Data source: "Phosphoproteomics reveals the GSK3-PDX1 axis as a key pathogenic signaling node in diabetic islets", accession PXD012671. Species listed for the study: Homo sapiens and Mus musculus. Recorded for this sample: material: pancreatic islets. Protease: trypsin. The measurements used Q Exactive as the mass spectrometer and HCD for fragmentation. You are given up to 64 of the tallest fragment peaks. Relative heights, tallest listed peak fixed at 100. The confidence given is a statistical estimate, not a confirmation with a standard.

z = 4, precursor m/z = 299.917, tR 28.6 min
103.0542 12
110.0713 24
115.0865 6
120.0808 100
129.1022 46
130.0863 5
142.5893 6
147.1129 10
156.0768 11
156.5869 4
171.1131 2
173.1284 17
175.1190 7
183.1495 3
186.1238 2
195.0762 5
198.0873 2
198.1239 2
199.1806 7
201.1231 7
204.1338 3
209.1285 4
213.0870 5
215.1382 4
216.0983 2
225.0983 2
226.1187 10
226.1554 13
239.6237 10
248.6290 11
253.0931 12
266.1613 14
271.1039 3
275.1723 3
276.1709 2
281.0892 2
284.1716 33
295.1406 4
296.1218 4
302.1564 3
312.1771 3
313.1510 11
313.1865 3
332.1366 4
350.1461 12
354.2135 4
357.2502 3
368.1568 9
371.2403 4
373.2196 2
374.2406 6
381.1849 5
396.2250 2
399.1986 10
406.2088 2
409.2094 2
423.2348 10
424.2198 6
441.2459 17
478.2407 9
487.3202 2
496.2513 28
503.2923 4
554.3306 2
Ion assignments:
m/z 147.1129: y1
m/z 284.1716: y2
m/z 142.5893: y2^2
m/z 399.1986: y3
m/z 496.2513: y4
m/z 248.6290: y4^2
m/z 276.1709: b2
m/z 373.2196: b3
m/z 129.1022: y1-H2O
m/z 130.0863: y1-NH3
m/z 266.1613: y2-H2O
m/z 381.1849: y3-H2O
m/z 478.2407: y4-H2O
m/z 239.6237: y4-H2O^2
m/z 173.1284: internal SL-CO
m/z 198.0873: internal QS-H2O
m/z 198.1239: internal PQ-CO
m/z 201.1231: internal SL
m/z 213.0870: internal PD
m/z 216.0983: internal QS
m/z 225.0983: internal DH-CO
m/z 226.1187: internal PQ
m/z 226.1554: internal KP
m/z 253.0931: internal DH
m/z 295.1406: internal PQS-H2O
m/z 313.1510: internal PQS
m/z 350.1461: internal PDH
m/z 354.2135: internal KPQ
m/z 441.2459: internal KPQS
m/z 110.0713: H immonium
m/z 120.0808: F immonium
Assignment: FKPQSLPDHK [0.99]
Molecular formula: C55H85N15O15
Share of listed intensity explained: 75%
Bond coverage: 6 of 9
Protein match: Tissue alpha-L-fucosidase (FUCA1, P04066)
Protein positions: 283-292
Species: Homo sapiens
Order taken from the database: F1-K2, Q4-L6